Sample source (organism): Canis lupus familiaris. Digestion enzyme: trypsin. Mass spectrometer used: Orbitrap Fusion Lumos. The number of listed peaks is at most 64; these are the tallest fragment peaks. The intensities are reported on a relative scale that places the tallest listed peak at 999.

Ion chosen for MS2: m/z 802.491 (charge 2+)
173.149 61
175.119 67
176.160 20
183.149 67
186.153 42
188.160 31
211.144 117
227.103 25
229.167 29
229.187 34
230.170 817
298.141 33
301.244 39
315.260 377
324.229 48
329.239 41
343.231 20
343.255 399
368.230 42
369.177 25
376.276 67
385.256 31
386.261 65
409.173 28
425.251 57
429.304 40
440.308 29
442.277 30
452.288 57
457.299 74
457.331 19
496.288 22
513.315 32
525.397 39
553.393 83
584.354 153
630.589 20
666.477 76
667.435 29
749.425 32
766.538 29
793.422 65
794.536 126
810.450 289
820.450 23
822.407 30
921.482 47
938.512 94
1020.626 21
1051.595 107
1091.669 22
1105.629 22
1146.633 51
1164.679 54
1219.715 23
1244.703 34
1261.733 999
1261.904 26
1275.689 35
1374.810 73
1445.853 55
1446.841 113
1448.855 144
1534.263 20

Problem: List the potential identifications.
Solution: [TMT6plex]-LPLLQPEAAGPLR
Match probability: 0.99
Lower-ranked matches: none

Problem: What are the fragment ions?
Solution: 175.119 = y1; 183.149 = int(PL-CO); 211.144 = int(PL); 227.103 = int(PE); 230.170 = whole tag; 298.141 = int(PEA); 315.260 = a1; 324.229 = int(PLL); 343.255 = b1; 368.230 = y3-NH3; 369.177 = int(PEAA); 385.256 = y3; 425.251 = y4-NH3; 440.308 = b2; 442.277 = y4; 452.288 = int(PLLQ); 496.288 = y5-NH3; 513.315 = y5; 525.397 = a3; 553.393 = b3; 584.354 = y6; 666.477 = b4; 766.538 = a5; 793.422 = y8-NH3; 794.536 = b5; 810.450 = y8; 921.482 = y9-NH3; 938.512 = y9; 1020.626 = b7; 1051.595 = y10; 1091.669 = b8; 1164.679 = y11; 1219.715 = b10; 1244.703 = y12-NH3; 1261.733 = y12